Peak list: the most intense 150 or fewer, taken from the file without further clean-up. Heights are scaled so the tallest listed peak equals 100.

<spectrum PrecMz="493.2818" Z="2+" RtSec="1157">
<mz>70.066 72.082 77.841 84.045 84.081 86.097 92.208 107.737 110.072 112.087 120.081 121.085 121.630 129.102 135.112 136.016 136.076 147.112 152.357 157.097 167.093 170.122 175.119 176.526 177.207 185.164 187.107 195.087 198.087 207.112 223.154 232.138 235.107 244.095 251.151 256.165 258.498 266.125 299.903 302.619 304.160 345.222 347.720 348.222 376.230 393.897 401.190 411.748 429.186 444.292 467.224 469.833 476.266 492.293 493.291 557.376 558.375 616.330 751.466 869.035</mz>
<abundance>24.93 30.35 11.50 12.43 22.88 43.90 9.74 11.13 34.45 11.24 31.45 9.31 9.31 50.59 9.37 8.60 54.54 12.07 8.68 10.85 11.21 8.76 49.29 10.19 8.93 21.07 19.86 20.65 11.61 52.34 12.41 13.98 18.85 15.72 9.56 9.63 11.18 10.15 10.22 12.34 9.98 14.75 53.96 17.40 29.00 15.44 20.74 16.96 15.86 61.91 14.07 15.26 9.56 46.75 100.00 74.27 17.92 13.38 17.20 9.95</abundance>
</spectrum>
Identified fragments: 175.12 = y1+ +R, 232.14 = y2+ +G, 345.22 = y3+ +I, 444.29 = y4+ +V, 557.38 = y5+ +I, 347.72 = y6++ +H, 751.47 = y7+ +G, 376.23 = y7++, 411.75 = y8++ +A, 235.11 = b2+ +YA, 429.19 = b4+ +GH, 207.11 = a2+, 401.19 = a4+, 167.09 = internal-GH-CO, 195.09 = internal-GH, 223.15 = internal-HI-CO, 251.15 = internal-HI, 266.13 = internal-AGH, 72.08 = immonium V, 86.10 = immonium L/I, 110.07 = immonium H, 112.09 = immonium R-NH3, 136.08 = immonium Y, 348.22 = y6++ isotope, 558.38 = y5+ isotope
Best match: YAGHIVIGR [high]
Modified residues: none
Elemental formula: C45H72N14O11
Calculated monoisotopic mass: 984.5505 Da
Matched intensity: 54%
Bond coverage: 8 of 8
Protein match: fumarate reductase (NADH) (ASPBRDRAFT_43079, A0A1L9UJ02)
Residues: 482-490
Taxon: Aspergillus brasiliensis
Observed mass: 984.549 Da
Stretches of unproven order: none

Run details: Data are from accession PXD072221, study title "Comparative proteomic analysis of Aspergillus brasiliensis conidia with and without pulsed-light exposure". Species of origin: Aspergillus brasiliensis CBS 101740. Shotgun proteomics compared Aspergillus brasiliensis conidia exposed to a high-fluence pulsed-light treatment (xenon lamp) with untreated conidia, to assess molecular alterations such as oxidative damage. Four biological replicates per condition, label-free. Sample details: strain: CBS 101740; material: conidia; treatment: untreated control; dose: 0 J/cm2. Peptides were produced with trypsin as the protease. The instrument was Q Exactive HF.